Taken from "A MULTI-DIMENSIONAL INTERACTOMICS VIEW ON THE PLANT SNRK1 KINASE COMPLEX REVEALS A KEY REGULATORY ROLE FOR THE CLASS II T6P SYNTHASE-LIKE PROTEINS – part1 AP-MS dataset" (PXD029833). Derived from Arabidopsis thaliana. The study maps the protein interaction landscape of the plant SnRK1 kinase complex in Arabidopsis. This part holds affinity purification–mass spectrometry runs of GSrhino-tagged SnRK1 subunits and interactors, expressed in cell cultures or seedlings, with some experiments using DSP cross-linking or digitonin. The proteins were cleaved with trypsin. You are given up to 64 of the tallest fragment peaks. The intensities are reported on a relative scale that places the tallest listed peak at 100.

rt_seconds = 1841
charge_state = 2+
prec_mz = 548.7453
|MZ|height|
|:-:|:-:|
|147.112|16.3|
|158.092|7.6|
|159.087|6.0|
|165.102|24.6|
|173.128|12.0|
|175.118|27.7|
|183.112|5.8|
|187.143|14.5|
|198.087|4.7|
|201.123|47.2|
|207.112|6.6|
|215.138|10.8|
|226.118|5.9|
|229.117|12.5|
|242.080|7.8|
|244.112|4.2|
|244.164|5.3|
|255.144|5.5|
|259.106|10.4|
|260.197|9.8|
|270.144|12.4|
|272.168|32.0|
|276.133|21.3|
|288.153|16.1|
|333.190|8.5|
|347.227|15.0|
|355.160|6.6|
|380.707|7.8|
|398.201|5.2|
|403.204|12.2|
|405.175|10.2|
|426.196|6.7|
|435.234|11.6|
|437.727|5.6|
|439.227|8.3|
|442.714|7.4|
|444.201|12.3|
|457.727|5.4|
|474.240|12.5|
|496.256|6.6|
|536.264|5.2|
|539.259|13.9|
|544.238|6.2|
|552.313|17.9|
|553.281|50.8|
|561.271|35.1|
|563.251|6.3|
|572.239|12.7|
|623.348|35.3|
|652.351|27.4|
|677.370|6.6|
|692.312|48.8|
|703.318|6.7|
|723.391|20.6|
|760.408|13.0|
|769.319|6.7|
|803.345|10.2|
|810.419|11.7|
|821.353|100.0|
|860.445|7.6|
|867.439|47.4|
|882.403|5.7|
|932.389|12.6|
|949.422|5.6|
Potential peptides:
1. FQEMSAGGNR (99%)
PTMs: none; Monoisotopic mass: 1095.4767 Da; Explained intensity: 31%; Backbone bonds with an ion: 6 of 9; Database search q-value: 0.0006
Peak annotations: y1 (175.12), y4 (403.20), y5 (474.24), y6 (561.27), y7 (692.31), y8 (821.35), b2 (276.13), b3 (405.18), y1-NH3 (158.09), y8-H2O (803.35), y9-NH3 (932.39), b2-NH3 (259.11)